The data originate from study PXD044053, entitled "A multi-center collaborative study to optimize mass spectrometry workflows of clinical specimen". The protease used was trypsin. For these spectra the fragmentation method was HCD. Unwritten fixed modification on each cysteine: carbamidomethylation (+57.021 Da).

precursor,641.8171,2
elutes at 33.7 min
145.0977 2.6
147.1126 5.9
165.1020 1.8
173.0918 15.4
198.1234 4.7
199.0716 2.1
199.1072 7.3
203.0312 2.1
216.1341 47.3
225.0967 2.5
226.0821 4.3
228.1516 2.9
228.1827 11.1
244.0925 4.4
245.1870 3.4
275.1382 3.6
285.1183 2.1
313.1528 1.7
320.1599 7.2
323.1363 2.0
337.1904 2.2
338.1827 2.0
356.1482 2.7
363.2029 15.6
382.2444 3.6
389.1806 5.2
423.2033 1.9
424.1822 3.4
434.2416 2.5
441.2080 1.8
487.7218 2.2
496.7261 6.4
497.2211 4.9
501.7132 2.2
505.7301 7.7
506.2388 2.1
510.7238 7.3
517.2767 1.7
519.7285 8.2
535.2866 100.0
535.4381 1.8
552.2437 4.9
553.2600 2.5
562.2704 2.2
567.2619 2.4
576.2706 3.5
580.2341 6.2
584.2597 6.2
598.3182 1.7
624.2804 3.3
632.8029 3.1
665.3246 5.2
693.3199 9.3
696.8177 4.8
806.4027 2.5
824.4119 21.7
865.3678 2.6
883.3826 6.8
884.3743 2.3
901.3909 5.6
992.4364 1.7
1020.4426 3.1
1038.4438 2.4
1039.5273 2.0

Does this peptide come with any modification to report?
None to report.

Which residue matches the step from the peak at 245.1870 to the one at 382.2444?
The gap amounts to 137.0574; the matching residue is histidine (H) at residue mass 137.0589.

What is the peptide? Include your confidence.
ENSKPEESHLL 99%

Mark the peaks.
y7+ (824.4119), int. PEESHL (693.3199), b9++ (519.7285), b9-H2O++ (510.7238), b8-H2O+ (883.3826), int. PEESH (580.2341), b8+ (901.3909), b2+ (244.0925), b2-H2O+ (226.0821), y3+ (382.2444), b10++ (576.2706), y2+ (245.1870), precursor-H2O++ (632.8029), b9-H2O+ (1020.4426), y7-H2O+ (806.4027), b9+ (1038.4438), b10-H2O++ (567.2619), b8-NH3+ (884.3743), int. SHL (338.1827), y9+ (1039.5273), b4-H2O+ (441.2080), y5+ (598.3182)